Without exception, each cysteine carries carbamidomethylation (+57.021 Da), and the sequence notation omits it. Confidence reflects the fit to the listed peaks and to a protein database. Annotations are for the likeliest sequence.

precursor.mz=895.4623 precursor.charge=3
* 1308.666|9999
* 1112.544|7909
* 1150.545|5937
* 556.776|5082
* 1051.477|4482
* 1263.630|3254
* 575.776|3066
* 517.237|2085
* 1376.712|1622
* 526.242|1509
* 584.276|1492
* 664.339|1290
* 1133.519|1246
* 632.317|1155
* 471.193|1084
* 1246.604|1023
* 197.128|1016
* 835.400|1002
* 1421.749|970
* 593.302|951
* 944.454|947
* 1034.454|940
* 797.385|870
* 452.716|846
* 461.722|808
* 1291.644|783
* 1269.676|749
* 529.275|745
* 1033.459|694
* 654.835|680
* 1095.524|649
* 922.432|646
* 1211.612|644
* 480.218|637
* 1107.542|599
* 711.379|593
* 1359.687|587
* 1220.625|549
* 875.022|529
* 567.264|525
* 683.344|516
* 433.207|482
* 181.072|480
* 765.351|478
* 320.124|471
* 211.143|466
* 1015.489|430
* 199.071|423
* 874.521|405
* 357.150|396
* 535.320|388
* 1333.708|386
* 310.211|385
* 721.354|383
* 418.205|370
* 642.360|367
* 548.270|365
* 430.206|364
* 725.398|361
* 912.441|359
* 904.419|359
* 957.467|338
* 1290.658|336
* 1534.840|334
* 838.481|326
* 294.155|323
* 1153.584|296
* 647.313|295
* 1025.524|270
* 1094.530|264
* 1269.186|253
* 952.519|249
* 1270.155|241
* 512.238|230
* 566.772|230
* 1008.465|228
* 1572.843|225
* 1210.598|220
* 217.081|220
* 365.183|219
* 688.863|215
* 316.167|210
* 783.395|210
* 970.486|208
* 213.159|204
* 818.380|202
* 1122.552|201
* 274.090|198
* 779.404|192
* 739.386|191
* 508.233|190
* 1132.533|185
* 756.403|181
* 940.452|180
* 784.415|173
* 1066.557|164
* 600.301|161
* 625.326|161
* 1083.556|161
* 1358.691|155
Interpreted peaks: y4+ at 357.15, y5+ +N at 471.19, y6+ +I at 584.28, y7+ +V at 683.34, y8+ +N at 797.39, y9+ +F at 944.45, y10+ +A at 1015.49, y11+ +P at 1112.54, y11++ at 556.78, y12+ +V at 1211.61, y13+ +P at 1308.67, y13++ at 654.84, y14+ +L at 1421.75, y14++ at 711.38, y15+ +I at 1534.84, b1+ +[+43.0058]-H at 181.07, b2+ +I at 294.16, b4+ +AD at 480.22, b5+ +L at 593.30, b6+ +A at 664.34, b7+ +G at 721.35, b8+ +N at 835.40, b8++ at 418.21, b9+ +S at 922.43, b9++ at 461.72, b10+ +E at 1051.48, b10++ at 526.24, b11+ +V at 1150.55, b11++ at 575.78, b12+ +I at 1263.63, b12++ at 632.32, b13+ +L at 1376.71, b13++ at 688.86, b15+ +PV at 1572.84, y11-H2O+ at 1094.53, y11-NH3+ at 1095.52, y13-H2O+ at 1290.66, y13-NH3+ at 1291.64, b8-NH3+ at 818.38, b9-H2O+ at 904.42, b9-H2O++ at 452.72, b10-H2O+ at 1033.46, b10-NH3+ at 1034.45, b10-H2O++ at 517.24, b11-H2O+ at 1132.53, b11-NH3+ at 1133.52, b11-H2O++ at 566.77, b11-NH3++ at 567.26, b12-NH3+ at 1246.60, b13-H2O+ at 1358.69, b13-NH3+ at 1359.69, a11+ at 1122.55, internal PV at 197.13, internal SE-H2O at 199.07, internal LP at 211.14, internal VI at 213.16, internal SE at 217.08, internal LPV at 310.21, internal PAF at 316.17, internal PAFN at 430.21, internal PAFNV at 529.28, internal PAFNVI at 642.36
Top hit: [+43.0058]-HIADLAGNSEVILPVPAFNVINGGSH (secure, 99%)
Modifications: carbamylation on the N-terminus; Calculated mass: 2683.3718 Da; Error: -2.5 ppm; Matched intensity: 87%; Source protein: Alpha-enolase (ENO1, P06733); Protein positions: 133-158; Organism: Homo sapiens; Neutral mass: 2683.365 Da

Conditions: Source species: Homo sapiens. Sample details: strain: BT-474; material: cultured breast cancer cells; extract: full proteome, hydrophilic strong anion exchange fractionation; fraction: 12. The peptide ions were fragmented by HCD.